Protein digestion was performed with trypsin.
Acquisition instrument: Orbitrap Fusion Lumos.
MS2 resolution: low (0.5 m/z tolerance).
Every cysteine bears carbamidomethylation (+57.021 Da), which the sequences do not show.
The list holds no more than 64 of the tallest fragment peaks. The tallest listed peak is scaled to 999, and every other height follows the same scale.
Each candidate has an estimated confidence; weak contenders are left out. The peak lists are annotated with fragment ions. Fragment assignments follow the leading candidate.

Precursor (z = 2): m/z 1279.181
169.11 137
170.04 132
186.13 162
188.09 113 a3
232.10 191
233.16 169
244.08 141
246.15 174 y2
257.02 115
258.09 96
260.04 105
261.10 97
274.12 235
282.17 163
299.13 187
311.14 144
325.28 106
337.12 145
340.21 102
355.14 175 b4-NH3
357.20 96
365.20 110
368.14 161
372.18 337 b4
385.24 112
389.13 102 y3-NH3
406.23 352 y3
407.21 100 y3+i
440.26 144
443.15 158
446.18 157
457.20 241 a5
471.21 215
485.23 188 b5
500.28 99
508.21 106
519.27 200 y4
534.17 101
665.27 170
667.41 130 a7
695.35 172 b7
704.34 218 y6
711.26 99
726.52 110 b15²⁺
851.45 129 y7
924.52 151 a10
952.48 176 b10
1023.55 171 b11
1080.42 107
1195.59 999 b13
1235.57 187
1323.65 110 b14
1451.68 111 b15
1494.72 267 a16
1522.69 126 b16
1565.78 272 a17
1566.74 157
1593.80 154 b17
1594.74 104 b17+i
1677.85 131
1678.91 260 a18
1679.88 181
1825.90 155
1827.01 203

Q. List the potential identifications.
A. GGTRIPISGIAGDQQAALFGQLCVK (high)

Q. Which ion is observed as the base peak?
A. m/z: 1195.59 | Ion: b13 | Description: the first 13 residues (GGTRIPISGIAGD), charge 1+

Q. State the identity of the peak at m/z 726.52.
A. Peak at m/z 726.52, assigned b15²⁺: the first 15 residues (GGTRIPISGIAGDQQ), charge 2+.

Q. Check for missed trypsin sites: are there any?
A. Yes: after R4 (1 in all).